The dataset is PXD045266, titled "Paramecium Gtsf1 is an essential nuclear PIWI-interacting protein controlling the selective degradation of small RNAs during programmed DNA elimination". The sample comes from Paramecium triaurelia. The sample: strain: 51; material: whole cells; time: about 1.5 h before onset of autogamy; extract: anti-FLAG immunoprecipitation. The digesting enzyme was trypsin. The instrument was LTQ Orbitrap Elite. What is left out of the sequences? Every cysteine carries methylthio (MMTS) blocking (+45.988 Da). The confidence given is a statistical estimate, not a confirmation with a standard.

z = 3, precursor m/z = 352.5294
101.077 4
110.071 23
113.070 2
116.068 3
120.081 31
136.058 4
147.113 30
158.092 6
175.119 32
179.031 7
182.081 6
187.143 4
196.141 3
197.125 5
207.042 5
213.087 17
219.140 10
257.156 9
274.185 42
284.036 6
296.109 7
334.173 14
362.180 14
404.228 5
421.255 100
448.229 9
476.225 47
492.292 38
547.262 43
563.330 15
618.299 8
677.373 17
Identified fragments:
421.255: y(3)
476.225: b(4)-NH3
547.262: b(5)-NH3
274.185: y(2)
492.292: y(4)
175.119: y(1)
120.081: immonium F
110.071: immonium H
677.373: y(6)
563.330: y(5)
362.180: b(3)-NH3
618.299: b(6)-NH3
158.092: y(1)-NH3
404.228: y(3)-NH3
Match: QLHNAAFVR (confidence 99%)
Modified residues: none; Mass error: -0.8 ppm; Matched intensity: 74%; Cleavages seen: 6 of 8; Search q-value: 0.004; Neutral mass: 1054.566 Da; Order not fixed by the main ion series: Q1-H3